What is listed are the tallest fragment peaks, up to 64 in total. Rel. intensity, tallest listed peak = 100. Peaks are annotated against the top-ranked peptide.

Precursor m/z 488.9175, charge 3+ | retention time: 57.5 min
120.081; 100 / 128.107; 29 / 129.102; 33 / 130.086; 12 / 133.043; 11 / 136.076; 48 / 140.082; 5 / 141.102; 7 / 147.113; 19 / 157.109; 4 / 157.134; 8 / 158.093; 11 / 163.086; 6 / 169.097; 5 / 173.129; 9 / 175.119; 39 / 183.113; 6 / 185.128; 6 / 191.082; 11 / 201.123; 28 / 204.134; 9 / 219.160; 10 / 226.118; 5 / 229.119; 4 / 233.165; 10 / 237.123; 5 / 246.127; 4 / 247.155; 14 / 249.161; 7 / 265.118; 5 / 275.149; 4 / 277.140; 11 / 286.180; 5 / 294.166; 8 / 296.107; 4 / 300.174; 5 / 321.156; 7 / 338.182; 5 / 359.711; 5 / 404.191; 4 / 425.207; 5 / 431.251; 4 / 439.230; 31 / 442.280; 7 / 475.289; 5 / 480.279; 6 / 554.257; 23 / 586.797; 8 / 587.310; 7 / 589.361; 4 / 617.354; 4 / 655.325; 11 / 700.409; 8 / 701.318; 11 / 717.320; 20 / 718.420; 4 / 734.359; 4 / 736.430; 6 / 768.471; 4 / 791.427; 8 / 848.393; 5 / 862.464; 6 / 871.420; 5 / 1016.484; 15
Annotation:
120.081 → immonium F
128.107 → a1
136.076 → immonium Y
141.102 → PA-CO internal
157.109 → y1-H2O
158.093 → y1-NH3
169.097 → PA internal
175.119 → y1
237.123 → TY-CO internal
265.118 → TY internal
275.149 → b2-H2O
294.166 → HR internal
300.174 → b5-H2O(2+)
321.156 → y2-NH3
338.182 → y2
431.251 → b3-H2O
439.230 → y3
554.257 → y4
586.797 → y9(2+)
589.361 → a5
617.354 → b5
655.325 → y10(2+)
848.393 → y6
1016.484 → y8
Proposed peptides:
  [Acetyl]-LHRPAFFDTYR (probable)
Precursor mass error: -0.2 ppm | Matched intensity: 52% | Cleavages seen: 8 of 10 | Protein match: Conserved domain protein (TDE_2369, Q73K53) | Location: 53-63 | Order not fixed by the main ion series: P4-A5

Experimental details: The sample was prepared from Treponema denticola ATCC 35405. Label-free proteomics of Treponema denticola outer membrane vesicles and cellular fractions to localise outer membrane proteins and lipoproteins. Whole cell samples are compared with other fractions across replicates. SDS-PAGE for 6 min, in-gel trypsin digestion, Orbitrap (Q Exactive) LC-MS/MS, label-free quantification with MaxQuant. Conditions of this sample: strain: ATCC 35405. Digestion of the proteins employed trypsin. Acquisition was done on Q Exactive.